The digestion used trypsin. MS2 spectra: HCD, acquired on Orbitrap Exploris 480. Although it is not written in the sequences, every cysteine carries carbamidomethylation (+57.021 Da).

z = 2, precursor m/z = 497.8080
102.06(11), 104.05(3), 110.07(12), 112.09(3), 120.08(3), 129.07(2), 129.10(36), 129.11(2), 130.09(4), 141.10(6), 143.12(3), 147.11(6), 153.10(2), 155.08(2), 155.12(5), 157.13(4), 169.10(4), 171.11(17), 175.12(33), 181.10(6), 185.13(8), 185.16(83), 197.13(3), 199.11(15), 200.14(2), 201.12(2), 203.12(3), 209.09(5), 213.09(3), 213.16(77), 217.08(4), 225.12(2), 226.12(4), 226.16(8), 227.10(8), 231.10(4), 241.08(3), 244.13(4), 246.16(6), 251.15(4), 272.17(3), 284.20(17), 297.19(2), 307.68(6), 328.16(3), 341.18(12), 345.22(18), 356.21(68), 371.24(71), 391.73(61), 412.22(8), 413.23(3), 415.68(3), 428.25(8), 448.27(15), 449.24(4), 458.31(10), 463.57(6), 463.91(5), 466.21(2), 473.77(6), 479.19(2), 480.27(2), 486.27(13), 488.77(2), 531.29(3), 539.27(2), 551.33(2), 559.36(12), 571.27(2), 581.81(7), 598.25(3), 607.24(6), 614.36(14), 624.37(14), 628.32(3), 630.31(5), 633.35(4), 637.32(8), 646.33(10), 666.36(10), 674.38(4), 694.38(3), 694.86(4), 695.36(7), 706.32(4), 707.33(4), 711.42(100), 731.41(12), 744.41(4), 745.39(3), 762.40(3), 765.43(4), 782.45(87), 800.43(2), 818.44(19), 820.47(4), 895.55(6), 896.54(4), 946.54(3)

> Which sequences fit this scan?
VIAPKDPVR (confidence 99%)

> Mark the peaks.
112.09 immonium R-NH3 | 129.11 immonium R | 141.10 AP-CO internal | 157.13 IA-CO internal | 169.10 AP internal | 175.12 y1 | 185.13 IA internal | 185.16 a2 | 197.13 PV internal | 213.09 DP internal | 213.16 b2 | 226.16 PK internal | 244.13 KD internal | 284.20 b3 | 297.19 APK internal | 307.68 y5++ | 341.18 PKD internal | 356.21 y6++ | 371.24 y3 | 391.73 y7++ | 412.22 APKD internal | 448.27 y8++ | 486.27 y4 | 614.36 y5 | 624.37 b6 | 711.42 y6 | 765.43 y7-NH3 | 782.45 y7
Apparently also in the isolation window: TPETDKSGDTLVAR, 3+, precursor 497.26. Ions: 199.11 b2 | 246.16 y2 | 345.22 y3 | 458.31 y4 | 559.36 y5 | 674.38 y6 | 731.41 y7 | 818.44 y8